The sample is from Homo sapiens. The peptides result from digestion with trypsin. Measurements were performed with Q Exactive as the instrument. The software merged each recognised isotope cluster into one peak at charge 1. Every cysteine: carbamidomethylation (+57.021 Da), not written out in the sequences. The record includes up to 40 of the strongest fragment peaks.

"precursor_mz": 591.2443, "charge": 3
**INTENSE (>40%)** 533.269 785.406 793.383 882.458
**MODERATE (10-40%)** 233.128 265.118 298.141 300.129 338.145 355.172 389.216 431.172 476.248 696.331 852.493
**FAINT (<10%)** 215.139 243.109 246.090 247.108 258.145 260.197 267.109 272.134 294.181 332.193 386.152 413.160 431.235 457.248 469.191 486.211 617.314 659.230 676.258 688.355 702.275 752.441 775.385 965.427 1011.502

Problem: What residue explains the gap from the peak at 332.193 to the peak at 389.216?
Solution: The gap comes to 57.023. The residue that fits is glycine (G), residue mass 57.021.

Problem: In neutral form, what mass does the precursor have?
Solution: First m/z − 1.00728, then × 3: 1770.711 Da.

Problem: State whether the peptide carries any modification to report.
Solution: Negative.

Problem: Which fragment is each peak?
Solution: 332.193 [y3], 389.216 [y4], 476.248 [y5], 533.269 [y6], 696.331 [y7], 793.383 [y8], 965.427 [y10], 246.090 [b3], 431.172 [b6], 676.258 [b8], 258.145 [y2-NH3], 775.385 [y8-H2O], 413.160 [b6-H2O], 659.230 [b8-NH3], 243.109 [GGQ internal]

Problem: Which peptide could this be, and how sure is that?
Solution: MGGGGAMNMGDPYGSGGQK (prob. 99%)

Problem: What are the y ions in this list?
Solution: y3, y4, y5, y6, y7, y8 and y10.

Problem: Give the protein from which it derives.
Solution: Splicing factor, proline- and glutamine-rich (SFPQ, P23246), residues 612 to 630.

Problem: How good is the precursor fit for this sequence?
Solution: theoretical_mz=591.2447; error=-0.7 ppm.

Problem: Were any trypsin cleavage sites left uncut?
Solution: Zero.